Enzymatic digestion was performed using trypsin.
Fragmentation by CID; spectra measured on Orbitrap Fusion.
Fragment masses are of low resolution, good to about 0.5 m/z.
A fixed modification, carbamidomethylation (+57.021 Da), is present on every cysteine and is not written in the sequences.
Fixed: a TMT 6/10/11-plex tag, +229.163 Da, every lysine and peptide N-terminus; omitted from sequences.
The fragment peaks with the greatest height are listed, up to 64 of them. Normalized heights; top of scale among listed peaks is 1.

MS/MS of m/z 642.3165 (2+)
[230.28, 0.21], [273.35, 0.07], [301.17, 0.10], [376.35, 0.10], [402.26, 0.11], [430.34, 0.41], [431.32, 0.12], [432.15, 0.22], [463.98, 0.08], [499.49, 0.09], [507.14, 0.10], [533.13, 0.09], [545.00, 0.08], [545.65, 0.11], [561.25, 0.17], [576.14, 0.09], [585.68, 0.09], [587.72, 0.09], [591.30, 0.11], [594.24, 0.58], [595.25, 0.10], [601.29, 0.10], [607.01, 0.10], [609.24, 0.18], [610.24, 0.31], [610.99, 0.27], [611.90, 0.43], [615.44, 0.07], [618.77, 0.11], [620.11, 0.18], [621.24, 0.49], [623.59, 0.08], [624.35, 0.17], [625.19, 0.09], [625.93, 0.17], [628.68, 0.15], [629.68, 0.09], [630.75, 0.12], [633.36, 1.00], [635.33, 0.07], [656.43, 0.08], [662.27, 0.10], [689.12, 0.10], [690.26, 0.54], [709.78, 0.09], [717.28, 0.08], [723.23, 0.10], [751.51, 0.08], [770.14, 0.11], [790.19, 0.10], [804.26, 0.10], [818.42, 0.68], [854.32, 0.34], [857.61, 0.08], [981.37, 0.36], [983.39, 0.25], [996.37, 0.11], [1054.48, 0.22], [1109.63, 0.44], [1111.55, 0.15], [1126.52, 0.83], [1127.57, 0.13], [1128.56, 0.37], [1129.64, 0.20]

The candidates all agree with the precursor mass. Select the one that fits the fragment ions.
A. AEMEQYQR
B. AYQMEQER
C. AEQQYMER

Answer: A

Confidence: secure, 99%
Peak labels:
- a1, 273.35
- b1, 301.17
- a2, 402.26
- b2, 430.34
- b2 iso1, 431.32
- b3, 561.25
- y4, 594.24
- y4 iso1, 595.25
- precursor-H2O²⁺, 633.36
- a4, 662.27
- b4, 690.26
- y5, 723.23
- b5, 818.42
- y6, 854.32
- b6, 981.37
- y7, 983.39